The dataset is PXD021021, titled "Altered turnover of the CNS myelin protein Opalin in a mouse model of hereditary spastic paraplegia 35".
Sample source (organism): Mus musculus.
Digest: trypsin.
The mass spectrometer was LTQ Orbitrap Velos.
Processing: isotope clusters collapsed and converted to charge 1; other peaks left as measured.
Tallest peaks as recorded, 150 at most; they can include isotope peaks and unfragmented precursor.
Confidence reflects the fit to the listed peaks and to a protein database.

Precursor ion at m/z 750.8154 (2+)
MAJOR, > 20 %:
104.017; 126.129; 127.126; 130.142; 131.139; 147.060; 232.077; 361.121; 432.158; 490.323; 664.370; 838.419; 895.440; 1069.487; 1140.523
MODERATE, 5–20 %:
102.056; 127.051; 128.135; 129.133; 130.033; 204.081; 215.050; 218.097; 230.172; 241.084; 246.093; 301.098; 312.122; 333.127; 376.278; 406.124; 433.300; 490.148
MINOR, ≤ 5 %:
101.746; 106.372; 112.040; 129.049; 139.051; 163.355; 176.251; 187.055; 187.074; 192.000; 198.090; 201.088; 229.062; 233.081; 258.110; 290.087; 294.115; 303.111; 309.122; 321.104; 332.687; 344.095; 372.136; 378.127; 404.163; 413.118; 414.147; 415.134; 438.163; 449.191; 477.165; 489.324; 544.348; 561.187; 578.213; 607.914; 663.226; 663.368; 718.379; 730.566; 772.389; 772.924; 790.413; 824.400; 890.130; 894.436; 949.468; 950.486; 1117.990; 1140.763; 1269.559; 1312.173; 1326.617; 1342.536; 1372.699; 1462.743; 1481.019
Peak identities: 376.28 y1 | 433.30 y2 | 490.32 y3 | 664.37 y4 | 838.42 y5 | 895.44 y6 | 1069.49 y7 | 1140.52 y8 | 1269.56 y9 | 232.08 b2 | 361.12 b3 | 432.16 b4 | 663.23 b6 | 414.15 b4-18 | 147.06 a1 | 204.08 a2 | 333.13 a3 | 404.16 a4 | 187.07 internal-GE | 201.09 internal-EA | 218.10 internal-AC[Propionamide]-28 | 246.09 internal-AC[Propionamide] | 258.11 internal-GEA | 406.12 internal-C[Propionamide]GC[Propionamide] | 477.17 internal-AC[Propionamide]GC[Propionamide] | 102.06 immonium E | 230.17 tag ion | 126.13 reporter ion | 127.13 reporter ion | 128.14 reporter ion | 129.13 reporter ion | 130.14 reporter ion | 131.14 reporter ion | 233.08 b2 isotope
Proposed peptide: C[Propionamide]GEAC[Propionamide]GC[Propionamide]C[Propionamide]GGK[TMT6plex]
P(correct): 99%
Molecular formula: C54[13C]4H98N17[15N]O20S4
Explained intensity: 81%
Cleavages seen: 9 of 10